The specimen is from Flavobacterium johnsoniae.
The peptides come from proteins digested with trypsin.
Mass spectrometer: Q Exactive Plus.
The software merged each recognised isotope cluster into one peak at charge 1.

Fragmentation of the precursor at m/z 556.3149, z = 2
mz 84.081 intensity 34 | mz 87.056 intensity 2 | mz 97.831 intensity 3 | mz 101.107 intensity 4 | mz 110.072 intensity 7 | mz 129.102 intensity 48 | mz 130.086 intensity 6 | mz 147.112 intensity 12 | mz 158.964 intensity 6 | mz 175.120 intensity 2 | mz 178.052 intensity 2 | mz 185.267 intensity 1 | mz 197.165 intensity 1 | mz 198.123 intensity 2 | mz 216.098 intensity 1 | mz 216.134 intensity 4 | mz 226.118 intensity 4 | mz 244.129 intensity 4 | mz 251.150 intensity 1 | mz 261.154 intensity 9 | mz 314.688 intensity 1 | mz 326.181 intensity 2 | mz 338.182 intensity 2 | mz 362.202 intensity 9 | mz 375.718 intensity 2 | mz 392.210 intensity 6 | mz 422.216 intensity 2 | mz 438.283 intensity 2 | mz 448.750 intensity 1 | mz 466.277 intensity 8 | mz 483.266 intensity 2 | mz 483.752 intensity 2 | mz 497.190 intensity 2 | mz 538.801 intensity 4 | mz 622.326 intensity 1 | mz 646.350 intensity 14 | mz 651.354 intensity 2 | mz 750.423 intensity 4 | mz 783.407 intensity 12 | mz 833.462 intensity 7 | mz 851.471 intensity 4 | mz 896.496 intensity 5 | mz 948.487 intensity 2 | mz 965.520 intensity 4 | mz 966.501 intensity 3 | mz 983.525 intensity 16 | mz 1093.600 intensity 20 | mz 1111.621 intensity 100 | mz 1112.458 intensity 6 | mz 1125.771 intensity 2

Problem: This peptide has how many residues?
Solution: 10 amino acid residues.

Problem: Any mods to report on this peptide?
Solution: No, none to report.

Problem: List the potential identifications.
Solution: KSLHGQVTNK
Conf.: 0.99

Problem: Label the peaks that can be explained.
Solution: y1 147.112; y2 261.154; y3 362.202; y6 646.350; y7 783.407; y7²⁺ 392.210; y8 896.496; y8²⁺ 448.750; y9 983.525; b2 216.134; b4 466.277; b6 651.354; b6²⁺ 326.181; b7 750.423; b7²⁺ 375.718; b8 851.471; b9 965.520; b9²⁺ 483.266; y1-H2O 129.102; y1-NH3 130.086; y2-NH3 244.129; y9-NH3 966.501; y9-NH3²⁺ 483.752; b2-H2O 198.123; b8-H2O 833.462; b9-NH3 948.487; a1 101.107; a4 438.283; prec 1111.621; int. SLH 338.182; int. HGQV 422.216; imm K-NH3 84.081; imm N 87.056; imm H 110.072

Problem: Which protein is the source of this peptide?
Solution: CarboxypepD_reg-like domain-containing protein (BKM63_09865, A0A1J7CQN5), residues 25 to 34; it is shared, with other genes numbering 1.

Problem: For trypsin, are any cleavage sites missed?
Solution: Cleavage did not occur after K1; the total is 1.

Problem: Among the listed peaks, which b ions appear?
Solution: b2, b4, b6, b7, b8 and b9.